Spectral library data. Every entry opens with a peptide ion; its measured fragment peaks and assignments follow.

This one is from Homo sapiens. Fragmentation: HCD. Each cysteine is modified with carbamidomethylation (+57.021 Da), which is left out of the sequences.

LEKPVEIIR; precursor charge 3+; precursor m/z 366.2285
768.443 = 7, 747.889 = 5, 726.452 = 100 "y6", 719.434 = 4, 708.442 = 5 "y6-H2O", 696.396 = 15 "b6", 629.401 = 5 "y5", 567.351 = 5 "b5"
545.639 = 4, 530.331 = 42 "y4", 492.298 = 33 "y8 2+", 483.294 = 64 "y8-H2O 2+", 482.263 = 5, 448.772 = 7, 427.777 = 49 "y7 2+", 426.271 = 6
419.264 = 6 "y7-NH3 2+", 418.776 = 4 "y7-H2O 2+", 402.948 = 6, 401.288 = 50 "y3", 363.730 = 27 "y6 2+", 360.559 = 5, 348.701 = 5 "b6 2+", 334.705 = 6
325.221 = 4, 288.203 = 32 "y2", 284.009 = 5, 270.181 = 32, 243.134 = 13 "b2", 240.135 = 47, 222.125 = 5, 215.139 = 24 "a2"
201.148 = 5 "y3 2+", 199.181 = 4, 197.129 = 5 "internal-PV", 187.145 = 5, 175.120 = 24 "y1", 169.134 = 7 "internal-PV-CO", 129.103 = 51, 120.081 = 4
Estimated probability: 99%

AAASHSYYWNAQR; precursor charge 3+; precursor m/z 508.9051
1087.487 = 7 "y8", 1000.455 = 7 "y7", 851.369 = 31 "b8", 837.399 = 10 "y6", 728.920 = 19, 727.831 = 13 "y12 2+ isotope", 727.333 = 12 "y12 2+", 719.331 = 4
693.403 = 100, 691.816 = 38 "y11 2+", 688.307 = 12 "b7", 683.303 = 15 "y11-NH3 2+", 682.809 = 7 "y11-H2O 2+", 675.337 = 9, 674.342 = 24 "y5", 670.300 = 4 "b7-H2O"
664.890 = 4, 636.283 = 4, 612.780 = 11 "y9 2+", 591.353 = 11, 505.230 = 4, 488.258 = 52 "y4", 486.280 = 7, 481.818 = 9
462.601 = 4, 448.944 = 7, 419.204 = 4 "y6 2+", 412.191 = 10, 403.068 = 4, 374.216 = 20 "y3", 337.672 = 3 "y5 2+", 330.659 = 4
329.661 = 4, 303.179 = 4 "y2", 175.119 = 4 "y1", 159.092 = 30 "W immonium", 143.082 = 27 "b2", 136.076 = 17 "Y immonium", 129.103 = 4, 115.087 = 31 "a2"
Estimated probability: 99%

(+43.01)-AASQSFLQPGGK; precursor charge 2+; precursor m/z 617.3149
833.454 = 10 "y8", 746.421 = 5 "y7", 599.351 = 6 "y6", 488.210 = 3 "b5", 486.268 = 4 "y5", 470.200 = 8 "b5-H2O", 469.241 = 12 "y5-NH3", 468.257 = 7
358.209 = 100 "y4", 356.157 = 3, 348.192 = 3 "internal-SFL", 340.198 = 6 "y4-H2O", 285.119 = 4, 273.119 = 8 "b3", 269.125 = 4, 261.156 = 13 "y3"
255.109 = 8 "b3-H2O", 242.150 = 4 "internal-LQ", 235.108 = 6 "internal-SF", 230.114 = 5, 216.098 = 14 "internal-SQ", 212.103 = 8 "internal-PGG", 204.134 = 10 "y2", 198.087 = 5 "internal-SQ-H2O"
186.087 = 21 "b2", 181.061 = 3, 175.119 = 3, 159.077 = 3 "internal-AS", 158.092 = 5 "a2", 147.113 = 6 "y1", 143.082 = 4, 136.076 = 6
130.086 = 4 "y1-NH3", 129.102 = 10 "y1-H2O", 120.081 = 9 "F immonium", 115.087 = 4, 115.050 = 26 "b1", 110.072 = 3, 105.066 = 4, 101.071 = 7 "Q immonium"
Estimated probability: 99%

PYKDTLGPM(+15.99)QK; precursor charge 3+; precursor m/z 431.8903
904.399 = 12, 689.372 = 11 "y6", 598.810 = 11 "y10 2+", 593.340 = 14, 576.286 = 91 "y5", 519.265 = 38 "y4", 516.750 = 19, 512.287 = 54 "y5-CH4SO"
504.251 = 12 "b4", 455.264 = 21 "y4-CH4SO", 452.702 = 18, 422.211 = 12 "y3", 377.217 = 11, 374.211 = 23, 373.719 = 19, 350.689 = 12 "b6-H2O 2+"
345.698 = 85, 336.693 = 28, 322.920 = 15, 320.922 = 33, 318.925 = 12, 315.169 = 28, 297.158 = 52, 288.646 = 12 "y5 2+"
275.173 = 10 "y2", 261.126 = 10 "b2", 260.135 = 25 "y4 2+", 258.147 = 11 "y2-NH3", 233.128 = 30 "a2", 216.100 = 17, 214.121 = 15, 210.952 = 80
208.955 = 100, 201.125 = 29, 183.114 = 17, 173.130 = 16, 155.083 = 10, 147.114 = 10 "y1", 132.078 = 46, 129.104 = 48 "y1-H2O"
Estimated probability: 99%